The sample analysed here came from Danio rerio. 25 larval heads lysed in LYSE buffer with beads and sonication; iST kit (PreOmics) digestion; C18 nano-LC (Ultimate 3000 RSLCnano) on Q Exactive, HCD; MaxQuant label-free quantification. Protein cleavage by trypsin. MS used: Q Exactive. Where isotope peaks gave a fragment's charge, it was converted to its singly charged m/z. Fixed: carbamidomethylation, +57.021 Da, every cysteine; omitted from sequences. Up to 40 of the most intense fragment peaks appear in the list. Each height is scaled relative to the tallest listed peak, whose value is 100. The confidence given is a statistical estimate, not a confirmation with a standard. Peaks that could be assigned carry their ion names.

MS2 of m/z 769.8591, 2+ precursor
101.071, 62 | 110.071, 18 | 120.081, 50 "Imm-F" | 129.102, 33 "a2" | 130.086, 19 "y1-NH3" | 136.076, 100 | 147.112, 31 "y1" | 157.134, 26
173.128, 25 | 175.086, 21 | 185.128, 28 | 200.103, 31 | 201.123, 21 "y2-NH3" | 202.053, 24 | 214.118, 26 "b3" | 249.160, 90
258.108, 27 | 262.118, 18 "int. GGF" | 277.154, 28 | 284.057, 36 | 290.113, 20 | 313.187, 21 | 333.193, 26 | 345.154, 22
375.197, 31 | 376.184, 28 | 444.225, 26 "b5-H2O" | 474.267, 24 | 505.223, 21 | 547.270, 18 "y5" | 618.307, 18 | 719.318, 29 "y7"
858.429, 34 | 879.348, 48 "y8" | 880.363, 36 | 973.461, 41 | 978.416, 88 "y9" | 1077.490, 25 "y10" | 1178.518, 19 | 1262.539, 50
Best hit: VGGFTVVCGDAEEAK
Confidence: 99%
Close rivals: -
Modified residues: only the fixed ones; Formula: C65H103N17O24S; Theoretical neutral mass: 1537.7083 Da; Error: -3.0 ppm; Matched intensity: 32%; Cleavages seen: 7 of 14; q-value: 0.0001; Protein match: Aspartate aminotransferase (got2b, Q7ZWF5); Residues the ladder does not order: V1-G3, F4-T5, G9-D10, A11-A14